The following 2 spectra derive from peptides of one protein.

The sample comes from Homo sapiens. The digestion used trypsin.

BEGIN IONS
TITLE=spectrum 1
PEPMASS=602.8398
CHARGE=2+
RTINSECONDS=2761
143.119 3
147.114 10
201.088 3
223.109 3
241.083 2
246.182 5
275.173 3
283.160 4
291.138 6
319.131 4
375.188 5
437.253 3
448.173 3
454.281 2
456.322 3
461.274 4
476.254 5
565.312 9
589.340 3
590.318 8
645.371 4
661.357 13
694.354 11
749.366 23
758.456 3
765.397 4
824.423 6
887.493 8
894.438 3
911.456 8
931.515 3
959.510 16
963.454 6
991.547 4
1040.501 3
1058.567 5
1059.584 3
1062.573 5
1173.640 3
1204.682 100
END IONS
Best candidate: K(me)AFDIC(cam)PLVK, probability 90%
Peak annotations: parent at 1204.682, b6 at 749.366, b8 at 959.510, y1 at 147.114, b6++ at 375.188, y9 at 1062.573, b4 at 476.254, y2 at 246.182, b5 at 589.340, y4 at 456.322, a8 at 931.515

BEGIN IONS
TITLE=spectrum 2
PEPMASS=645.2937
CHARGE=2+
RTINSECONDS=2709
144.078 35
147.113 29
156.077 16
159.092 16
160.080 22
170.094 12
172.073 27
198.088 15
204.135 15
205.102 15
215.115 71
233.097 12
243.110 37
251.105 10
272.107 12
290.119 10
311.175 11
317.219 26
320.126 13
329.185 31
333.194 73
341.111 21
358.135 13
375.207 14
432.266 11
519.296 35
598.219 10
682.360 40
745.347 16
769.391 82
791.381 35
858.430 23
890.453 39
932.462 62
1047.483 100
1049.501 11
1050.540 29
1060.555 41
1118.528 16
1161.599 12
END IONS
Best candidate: (cam)-NADYSYSVWK, probability 85%
Peak annotations: y8 at 1047.483, y6 at 769.391, y2 at 333.194, a2 at 215.115, y7 at 932.462, y5 at 682.360, b2 at 243.110, y4 at 519.296, a1 at 144.078, y1 at 147.113, b1 at 172.073, b3-NH3 at 341.111, y9 at 1118.528, imm. W at 159.092, b3 at 358.135, y3 at 432.266, YS internal at 251.105

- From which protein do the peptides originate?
  Complement C5 (C5, P01031).